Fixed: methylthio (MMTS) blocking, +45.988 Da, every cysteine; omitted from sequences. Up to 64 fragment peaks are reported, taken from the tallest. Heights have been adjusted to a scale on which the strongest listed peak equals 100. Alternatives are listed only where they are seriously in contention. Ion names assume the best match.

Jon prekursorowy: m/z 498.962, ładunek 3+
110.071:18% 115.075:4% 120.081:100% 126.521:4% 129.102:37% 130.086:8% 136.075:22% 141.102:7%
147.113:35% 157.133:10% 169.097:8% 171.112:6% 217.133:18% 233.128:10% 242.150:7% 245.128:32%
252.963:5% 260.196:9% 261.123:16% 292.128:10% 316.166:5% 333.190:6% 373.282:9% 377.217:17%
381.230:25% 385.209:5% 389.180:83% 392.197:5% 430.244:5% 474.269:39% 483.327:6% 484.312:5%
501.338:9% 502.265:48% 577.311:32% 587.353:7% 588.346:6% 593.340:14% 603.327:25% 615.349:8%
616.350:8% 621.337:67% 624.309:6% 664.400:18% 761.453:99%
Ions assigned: 147.113 is y1 +K, 260.196 is y2 +L, 373.282 is y3 +I, 501.338 is y4 +Q, 664.400 is y5 +Y, 761.453 is y6 +P, 381.230 is y6(2+), 377.217 is b3 +KTF, 474.269 is b4 +P, 621.337 is b5 +F, 129.102 is y1-H2O, 130.086 is y1-NH3, 483.327 is y4-H2O, 484.312 is y4-NH3, 603.327 is b5-H2O, 593.340 is a5, 217.133 is internal FP-CO, 233.128 is internal PY-CO, 242.150 is internal QI, 245.128 is internal FP, 261.123 is internal PY, 292.128 is internal YQ, 389.180 is internal PYQ, 392.197 is internal FPF, 502.265 is internal LPYQ, 615.349 is internal PYQIL, 120.081 is imm. F, 136.075 is imm. Y
Candidate: KTFPFLPYQILK, confident
Chemical formula: C76H115N15O16; Explained intensity: 85%; Backbone bonds with an ion: 9 of 11; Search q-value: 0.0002; Protein: Delta(24(24(1)))-sterol reductase ERG4 (ERG4, P25340); Location: 368-379; Observed mass: 1493.864 Da; Residues the ladder does not order: K1-F3

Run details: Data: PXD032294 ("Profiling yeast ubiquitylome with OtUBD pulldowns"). Sampled organism(s): Saccharomyces cerevisiae. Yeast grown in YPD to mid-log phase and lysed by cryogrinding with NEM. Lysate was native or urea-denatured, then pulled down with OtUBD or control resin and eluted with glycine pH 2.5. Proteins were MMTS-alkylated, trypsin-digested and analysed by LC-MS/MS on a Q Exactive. Enzyme: trypsin. The instrument used was Q Exactive.